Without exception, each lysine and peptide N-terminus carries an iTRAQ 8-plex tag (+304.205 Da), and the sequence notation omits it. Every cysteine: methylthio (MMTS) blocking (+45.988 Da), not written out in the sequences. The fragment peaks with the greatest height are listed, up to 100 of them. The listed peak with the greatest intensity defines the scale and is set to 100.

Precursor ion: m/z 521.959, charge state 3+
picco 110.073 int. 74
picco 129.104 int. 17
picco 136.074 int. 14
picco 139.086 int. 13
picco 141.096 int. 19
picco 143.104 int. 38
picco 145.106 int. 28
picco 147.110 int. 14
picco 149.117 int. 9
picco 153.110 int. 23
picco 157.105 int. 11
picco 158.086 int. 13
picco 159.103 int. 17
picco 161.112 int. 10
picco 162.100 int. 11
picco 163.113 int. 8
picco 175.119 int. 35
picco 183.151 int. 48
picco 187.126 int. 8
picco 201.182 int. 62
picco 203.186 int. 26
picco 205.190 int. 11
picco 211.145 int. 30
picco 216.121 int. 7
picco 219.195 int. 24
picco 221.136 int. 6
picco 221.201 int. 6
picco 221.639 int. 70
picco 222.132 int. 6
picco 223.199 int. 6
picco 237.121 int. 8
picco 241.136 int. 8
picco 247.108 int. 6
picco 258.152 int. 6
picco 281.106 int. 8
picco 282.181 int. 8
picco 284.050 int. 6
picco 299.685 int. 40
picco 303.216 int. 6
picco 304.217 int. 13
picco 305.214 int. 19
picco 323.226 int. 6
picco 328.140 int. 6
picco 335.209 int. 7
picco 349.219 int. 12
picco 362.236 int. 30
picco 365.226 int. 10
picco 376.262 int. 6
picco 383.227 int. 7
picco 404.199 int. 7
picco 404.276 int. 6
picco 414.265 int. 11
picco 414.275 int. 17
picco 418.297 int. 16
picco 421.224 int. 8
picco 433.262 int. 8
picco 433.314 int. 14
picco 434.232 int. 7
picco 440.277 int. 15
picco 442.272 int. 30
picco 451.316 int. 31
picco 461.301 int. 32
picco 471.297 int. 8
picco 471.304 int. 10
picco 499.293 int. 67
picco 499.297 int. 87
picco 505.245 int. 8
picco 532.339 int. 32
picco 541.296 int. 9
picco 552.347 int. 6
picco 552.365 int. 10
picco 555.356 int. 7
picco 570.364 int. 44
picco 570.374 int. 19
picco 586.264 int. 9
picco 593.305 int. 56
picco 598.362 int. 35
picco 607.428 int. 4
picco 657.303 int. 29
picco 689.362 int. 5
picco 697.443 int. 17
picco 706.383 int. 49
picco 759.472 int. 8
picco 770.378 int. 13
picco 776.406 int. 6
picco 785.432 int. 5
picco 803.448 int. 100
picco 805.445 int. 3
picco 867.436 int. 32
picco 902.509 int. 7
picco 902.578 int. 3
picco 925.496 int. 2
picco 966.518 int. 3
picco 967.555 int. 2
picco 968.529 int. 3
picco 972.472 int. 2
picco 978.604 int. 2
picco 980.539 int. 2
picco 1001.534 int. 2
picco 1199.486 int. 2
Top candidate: HGVVPLATYM[+15.9949]R (secure)
PTMs: oxidation on M10 | Calculated mass: 1562.8546 Da | Explained intensity: 35% | Cleavages seen: 7 of 10 | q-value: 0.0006 | From protein: Large ribosomal subunit protein eL21 (RPL21, P46778) | Organism: Homo sapiens
Matched peaks: 175.119 y1; 586.264 y4; 657.303 y5; 867.436 y7; 966.518 y8; 442.272 b1; 221.639 b1²⁺; 499.293 b2; 598.362 b3; 299.685 b3²⁺; 349.219 b4²⁺; 978.604 b7; 593.305 y5-CH4SO; 902.509 y8-CH4SO; 414.275 a1; 471.297 a2; 570.364 a3; 282.181 internal PLA; 383.227 internal PLAT; 110.073 imm. H; 136.074 imm. Y; 305.214 whole tag

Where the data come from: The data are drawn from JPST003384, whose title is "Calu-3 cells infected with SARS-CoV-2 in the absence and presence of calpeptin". Sample: Homo sapiens. Conditions of this sample: strain: Calu-3; material: cells. Enzyme used for proteolysis: trypsin. The peptides were measured on TripleTOF 5600.